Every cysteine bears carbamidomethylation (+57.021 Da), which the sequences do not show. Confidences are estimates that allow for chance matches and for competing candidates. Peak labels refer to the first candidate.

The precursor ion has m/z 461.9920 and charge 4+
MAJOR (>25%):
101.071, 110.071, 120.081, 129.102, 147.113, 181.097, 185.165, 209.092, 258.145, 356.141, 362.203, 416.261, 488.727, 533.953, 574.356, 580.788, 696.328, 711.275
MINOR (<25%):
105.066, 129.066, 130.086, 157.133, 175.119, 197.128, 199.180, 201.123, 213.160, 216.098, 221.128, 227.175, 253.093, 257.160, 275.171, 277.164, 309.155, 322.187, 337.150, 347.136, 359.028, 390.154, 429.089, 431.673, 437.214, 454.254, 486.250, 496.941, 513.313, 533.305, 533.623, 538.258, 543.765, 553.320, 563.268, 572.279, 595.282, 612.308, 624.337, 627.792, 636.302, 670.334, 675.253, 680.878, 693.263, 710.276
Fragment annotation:
| m/z | ion |
|---|---|
| 147.113 | y1 +K |
| 275.171 | y2 +Q |
| 362.203 | y3 +S |
| 574.356 | y5 +LV |
| 322.187 | b3 +ALH |
| 437.214 | b4 +D |
| 538.258 | b5 +T |
| 595.282 | b6 +G |
| 486.250 | b9++ +KFT |
| 543.765 | b10++ +D |
| 572.279 | b11++ +G |
| 636.302 | b12++ +Q |
| 129.102 | y1-H2O |
| 130.086 | y1-NH3 |
| 257.160 | y2-H2O |
| 258.145 | y2-NH3 |
| 563.268 | b11-H2O++ |
| 627.792 | b12-NH3++ |
| 157.133 | a2 |
| 101.071 | immonium Q |
| 110.071 | immonium H |
| 120.081 | immonium F |
Best match: ALHDTGKFTDGQLVSQK
Conf.: secure, 99%
Elemental formula: C80H129N23O27; Calculated mass: 1843.9428 Da; Mass error: -2.1 ppm; Explained intensity: 39%; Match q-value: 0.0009; Source protein: Egl nine homolog 1 (EGLN1, Q9GZT9); Residues: 228-244; Neutral mass: 1843.939 Da; Residues whose order the peaks leave open: A1-H3, K7-T9, L13-V14

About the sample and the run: Source organism: Homo sapiens. Sample details: material: right atrium biopsy; clinical group: mitral valve regurgitation; fraction: 1. The sample was digested using trypsin. Instrument: Q Exactive; fragmentation: HCD.